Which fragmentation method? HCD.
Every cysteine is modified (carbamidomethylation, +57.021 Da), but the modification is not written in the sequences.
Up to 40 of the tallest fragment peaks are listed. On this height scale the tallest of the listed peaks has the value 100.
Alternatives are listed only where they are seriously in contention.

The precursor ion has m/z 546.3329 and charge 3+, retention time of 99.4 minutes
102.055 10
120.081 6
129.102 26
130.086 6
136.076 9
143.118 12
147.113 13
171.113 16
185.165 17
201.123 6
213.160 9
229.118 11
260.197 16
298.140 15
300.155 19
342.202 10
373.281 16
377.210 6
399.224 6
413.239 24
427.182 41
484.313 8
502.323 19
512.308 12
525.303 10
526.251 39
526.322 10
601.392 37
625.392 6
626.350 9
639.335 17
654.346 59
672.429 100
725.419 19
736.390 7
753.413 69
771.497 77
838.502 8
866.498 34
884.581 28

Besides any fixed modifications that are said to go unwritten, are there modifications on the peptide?
No reportable modification.

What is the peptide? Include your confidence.
KVPAEEVLVAVELLK - 0.99

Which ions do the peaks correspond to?
y_6 (672.429); y_7 (771.497); b_7 (753.413); b_6 (654.346); internal-PAEE (427.182); internal-PAEEV (526.251); y_5 (601.392); b_8 (866.498); y_8 (884.581); y_1-18 (129.102); internal-AVEL (413.239); a_7 (725.419); internal-AVE (300.155); y_4 (502.323); internal-VL-28 (185.165); internal-PAEEVL (639.335); internal-VA (171.113); y_3 (373.281); y_2 (260.197); internal-PAE (298.140); y_1 (147.113); internal-VA-28 (143.118); internal-EV (229.118); internal-EVL (342.202); b_5 (525.303); immonium E (102.055); a_6 (626.350); internal-VL (213.160); a_8 (838.502); y_4-18 (484.313); b_7-17 (736.390); internal-VAVE (399.224); internal-EV-28 (201.123); y_1-17 (130.086); b_7^2 (377.210)

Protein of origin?
Charged multivesicular body protein 7 (CHMP7, Q8WUX9), residues 143 to 157.